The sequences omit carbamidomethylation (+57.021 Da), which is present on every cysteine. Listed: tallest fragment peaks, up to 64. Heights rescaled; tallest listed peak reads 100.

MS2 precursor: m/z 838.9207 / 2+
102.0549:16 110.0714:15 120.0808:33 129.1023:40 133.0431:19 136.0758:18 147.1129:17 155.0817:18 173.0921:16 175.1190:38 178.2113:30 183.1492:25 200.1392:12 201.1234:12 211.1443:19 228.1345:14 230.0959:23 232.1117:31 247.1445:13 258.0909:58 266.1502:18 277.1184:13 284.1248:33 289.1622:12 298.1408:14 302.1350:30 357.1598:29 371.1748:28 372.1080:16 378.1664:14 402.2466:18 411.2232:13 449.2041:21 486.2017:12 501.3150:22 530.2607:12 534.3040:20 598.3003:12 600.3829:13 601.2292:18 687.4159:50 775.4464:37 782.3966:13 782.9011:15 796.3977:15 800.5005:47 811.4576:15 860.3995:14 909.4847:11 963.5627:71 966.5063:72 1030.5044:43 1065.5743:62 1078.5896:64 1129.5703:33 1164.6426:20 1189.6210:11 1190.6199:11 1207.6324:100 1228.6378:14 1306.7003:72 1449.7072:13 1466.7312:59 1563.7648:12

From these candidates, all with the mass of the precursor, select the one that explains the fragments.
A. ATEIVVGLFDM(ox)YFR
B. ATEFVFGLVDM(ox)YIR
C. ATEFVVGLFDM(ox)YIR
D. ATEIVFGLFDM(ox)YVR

C

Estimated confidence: 99%
Ions assigned: 102.0549 immonium E | 120.0808 immonium F | 136.0758 immonium Y | 155.0817 b2-H2O | 173.0921 b2 | 175.1190 y1 | 284.1248 b3-H2O | 302.1350 b3 | 449.2041 b4 | 530.2607 b5-H2O | 534.3040 y4-CH4SO | 598.3003 y4 | 796.3977 y6-CH4SO | 860.3995 y6 | 909.4847 y7-CH4SO | 966.5063 y8-CH4SO | 1030.5044 y8 | 1065.5743 y9-CH4SO | 1129.5703 y9 | 1164.6426 y10-CH4SO | 1228.6378 y10